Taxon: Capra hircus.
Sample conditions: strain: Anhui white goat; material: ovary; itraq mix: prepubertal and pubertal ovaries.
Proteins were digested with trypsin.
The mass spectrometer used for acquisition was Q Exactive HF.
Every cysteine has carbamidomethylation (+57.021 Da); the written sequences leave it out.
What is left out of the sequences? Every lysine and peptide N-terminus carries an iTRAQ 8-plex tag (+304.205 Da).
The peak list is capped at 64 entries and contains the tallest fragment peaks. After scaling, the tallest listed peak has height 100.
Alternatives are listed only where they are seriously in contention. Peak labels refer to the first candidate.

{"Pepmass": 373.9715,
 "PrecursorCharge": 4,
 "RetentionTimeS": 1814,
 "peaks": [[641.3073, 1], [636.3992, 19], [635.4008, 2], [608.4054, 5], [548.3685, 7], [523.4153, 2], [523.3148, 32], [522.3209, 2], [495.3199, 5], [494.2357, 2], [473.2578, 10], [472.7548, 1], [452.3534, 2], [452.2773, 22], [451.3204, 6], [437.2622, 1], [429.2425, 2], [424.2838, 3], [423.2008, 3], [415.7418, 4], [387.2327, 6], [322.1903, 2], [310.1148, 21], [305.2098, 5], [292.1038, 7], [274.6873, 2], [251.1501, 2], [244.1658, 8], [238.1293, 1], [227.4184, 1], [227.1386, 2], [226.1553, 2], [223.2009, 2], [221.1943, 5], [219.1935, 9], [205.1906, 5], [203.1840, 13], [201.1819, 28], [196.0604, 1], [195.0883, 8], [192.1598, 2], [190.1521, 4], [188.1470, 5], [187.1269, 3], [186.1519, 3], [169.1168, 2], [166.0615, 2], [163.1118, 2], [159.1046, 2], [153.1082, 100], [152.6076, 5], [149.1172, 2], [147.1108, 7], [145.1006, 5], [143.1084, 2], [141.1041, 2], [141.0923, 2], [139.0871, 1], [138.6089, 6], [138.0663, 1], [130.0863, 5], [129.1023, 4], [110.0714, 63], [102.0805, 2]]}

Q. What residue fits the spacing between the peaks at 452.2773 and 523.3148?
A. A residue mass of 71.0371, that of alanine (A), matches the observed gap of 71.0375.

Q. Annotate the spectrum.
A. 451.3204 y1, 548.3685 y2, 274.6873 y2^2+, 429.2425 y5^2+, 452.2773 b1, 523.3148 b2, 636.3992 b3, 387.2327 b4^2+, 415.7418 b5^2+, 473.2578 b6^2+, 424.2838 a1, 495.3199 a2, 608.4054 a3, 310.1148 int HGD, 110.0714 H immonium, 305.2098 tag ion

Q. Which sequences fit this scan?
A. FAIHGDPK (secure, 99%)

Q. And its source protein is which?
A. Tubulin polymerization-promoting protein family member 3 (TPPP3, A0A452FI38), residues 17 to 24; number of other genes with the same peptide: 1.

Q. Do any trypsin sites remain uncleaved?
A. None present.